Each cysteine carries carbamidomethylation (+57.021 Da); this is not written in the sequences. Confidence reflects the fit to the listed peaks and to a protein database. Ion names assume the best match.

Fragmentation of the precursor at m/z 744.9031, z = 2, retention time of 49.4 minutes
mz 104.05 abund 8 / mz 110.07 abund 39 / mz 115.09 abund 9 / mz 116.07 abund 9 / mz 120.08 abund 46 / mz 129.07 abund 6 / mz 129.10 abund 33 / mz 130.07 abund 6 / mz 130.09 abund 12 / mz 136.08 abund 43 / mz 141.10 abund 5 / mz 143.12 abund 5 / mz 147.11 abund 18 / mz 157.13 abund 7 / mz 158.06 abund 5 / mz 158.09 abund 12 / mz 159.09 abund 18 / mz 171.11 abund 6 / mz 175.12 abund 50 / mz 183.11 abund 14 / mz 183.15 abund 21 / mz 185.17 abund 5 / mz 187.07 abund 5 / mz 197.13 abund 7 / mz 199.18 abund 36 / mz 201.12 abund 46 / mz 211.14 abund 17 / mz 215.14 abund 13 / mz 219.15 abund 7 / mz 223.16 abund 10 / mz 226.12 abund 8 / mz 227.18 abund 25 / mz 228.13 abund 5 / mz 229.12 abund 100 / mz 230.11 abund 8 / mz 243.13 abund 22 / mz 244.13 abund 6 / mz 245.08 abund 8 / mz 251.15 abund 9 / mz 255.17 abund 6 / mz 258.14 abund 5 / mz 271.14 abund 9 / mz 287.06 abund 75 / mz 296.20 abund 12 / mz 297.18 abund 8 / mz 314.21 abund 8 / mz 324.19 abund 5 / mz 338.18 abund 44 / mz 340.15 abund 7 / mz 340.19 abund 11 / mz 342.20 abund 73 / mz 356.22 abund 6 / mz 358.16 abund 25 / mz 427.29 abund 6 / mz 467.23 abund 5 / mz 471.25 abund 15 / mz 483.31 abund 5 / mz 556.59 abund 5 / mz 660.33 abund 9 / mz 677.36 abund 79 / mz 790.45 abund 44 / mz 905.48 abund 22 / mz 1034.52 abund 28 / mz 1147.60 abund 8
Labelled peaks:
ion	m/z
imm(Y)	136.08
y(1)-NH3	158.09
y(1)	175.12
internal IP-CO	183.15
internal LL-CO	199.18
a(2)	201.12
internal IP	211.14
internal LE-CO	215.14
internal LL	227.18
b(2)	229.12
internal LE	243.13
internal ED	245.08
a(3)	314.21
b(3)-H2O	324.19
y(2)	338.18
internal LED-H2O	340.15
internal PIE	340.19
b(3)	342.20
internal LLE	356.22
internal LED	358.16
y(3)	467.23
internal DLLE	471.25
y(5)-NH3	660.33
y(5)	677.36
y(6)	790.45
y(7)	905.48
y(8)	1034.52
y(9)	1147.60
Best hit: LDLLEDIPIEYR, firm
Modified residues: none; Elemental formula: C68H109N15O22; Theoretical neutral mass: 1487.7872 Da; Mass error: +3.0 ppm; Explained intensity: 64%; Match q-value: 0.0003

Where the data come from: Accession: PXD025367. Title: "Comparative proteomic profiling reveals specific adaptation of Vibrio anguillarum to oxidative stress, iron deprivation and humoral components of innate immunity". The sample was obtained from Vibrio anguillarum. Peptides were produced with trypsin as the protease. Run on Q Exactive, fragmented with HCD.